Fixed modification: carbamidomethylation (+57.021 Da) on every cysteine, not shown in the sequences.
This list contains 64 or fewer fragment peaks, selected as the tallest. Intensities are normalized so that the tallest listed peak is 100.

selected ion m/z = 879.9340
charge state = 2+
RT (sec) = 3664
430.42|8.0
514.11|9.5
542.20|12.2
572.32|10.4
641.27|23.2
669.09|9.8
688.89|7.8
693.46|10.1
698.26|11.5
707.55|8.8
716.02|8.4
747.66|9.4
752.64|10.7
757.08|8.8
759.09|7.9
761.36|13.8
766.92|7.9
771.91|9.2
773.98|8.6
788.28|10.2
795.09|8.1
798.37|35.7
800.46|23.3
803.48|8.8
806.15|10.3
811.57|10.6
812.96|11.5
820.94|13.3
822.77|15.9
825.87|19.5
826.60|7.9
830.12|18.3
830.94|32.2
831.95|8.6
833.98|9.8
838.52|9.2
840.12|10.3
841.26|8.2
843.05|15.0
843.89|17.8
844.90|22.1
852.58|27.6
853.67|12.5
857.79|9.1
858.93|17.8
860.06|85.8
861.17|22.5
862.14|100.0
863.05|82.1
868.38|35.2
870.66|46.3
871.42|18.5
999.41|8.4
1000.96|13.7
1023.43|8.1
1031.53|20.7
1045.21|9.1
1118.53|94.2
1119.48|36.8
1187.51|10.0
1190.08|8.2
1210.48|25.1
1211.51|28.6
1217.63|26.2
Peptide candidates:
* ACGGPVVSCADIAALAAR (near certain, 99%)
Formula: C72H123N23O24S2
Theoretical neutral mass: 1757.8553 Da
Error: -1.0 ppm
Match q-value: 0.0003
Residues the ladder does not order: A1-G4, P5-V6, C9-A10, D11-I12, L15-R18
Identified fragments:
430.42 → y4
572.32 → y6
800.46 → y8
1031.53 → y10
1118.53 → y11
1217.63 → y12
707.55 → y14++
542.20 → b6
641.27 → b7
1187.51 → b12
870.66 → parent-H2O++
1119.48 → y11 M+1

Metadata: Digested with trypsin. Fragmentation technique: CID. MS2 resolution: low (0.5 m/z tolerance).